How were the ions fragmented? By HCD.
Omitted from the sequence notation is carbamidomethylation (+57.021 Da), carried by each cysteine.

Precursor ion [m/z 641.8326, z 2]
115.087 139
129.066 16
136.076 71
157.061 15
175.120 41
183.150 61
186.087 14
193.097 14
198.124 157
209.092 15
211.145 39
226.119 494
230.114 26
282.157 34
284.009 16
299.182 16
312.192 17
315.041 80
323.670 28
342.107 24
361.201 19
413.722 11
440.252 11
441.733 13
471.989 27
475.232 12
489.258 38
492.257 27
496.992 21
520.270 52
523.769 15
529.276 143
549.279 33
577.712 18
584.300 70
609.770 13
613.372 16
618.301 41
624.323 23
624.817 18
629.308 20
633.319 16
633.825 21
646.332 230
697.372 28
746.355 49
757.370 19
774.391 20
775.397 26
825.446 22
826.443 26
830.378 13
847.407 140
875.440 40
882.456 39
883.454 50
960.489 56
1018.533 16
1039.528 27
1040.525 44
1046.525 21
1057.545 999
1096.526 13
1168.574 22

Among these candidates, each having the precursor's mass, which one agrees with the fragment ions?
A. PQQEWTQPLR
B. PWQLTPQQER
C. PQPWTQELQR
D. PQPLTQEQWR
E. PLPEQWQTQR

Final answer: D, PQPLTQEQWR. Number of matched b and y ions: 4 for A, 1 for B, 5 for C, 10 for D and 2 for E.

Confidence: secure
Annotation:
y8 1057.55
b2 226.12
a2 198.12
y8(2+) 529.28
y6 847.41
y9-H2O(2+) 584.30
int PL-CO 183.15
y7 960.49
y5 746.36
y8-NH3 1040.53
y4 618.30
y1 175.12
int PL 211.15
y3 489.26
y8-H2O 1039.53
int TQ 230.11
y9-NH3 1168.57
parent-NH3(2+) isotope 633.83
y2 361.20
int PLT 312.19
parent-NH3(2+) 633.32
b2-NH3 209.09
y6-NH3 830.38
int QPLT 440.25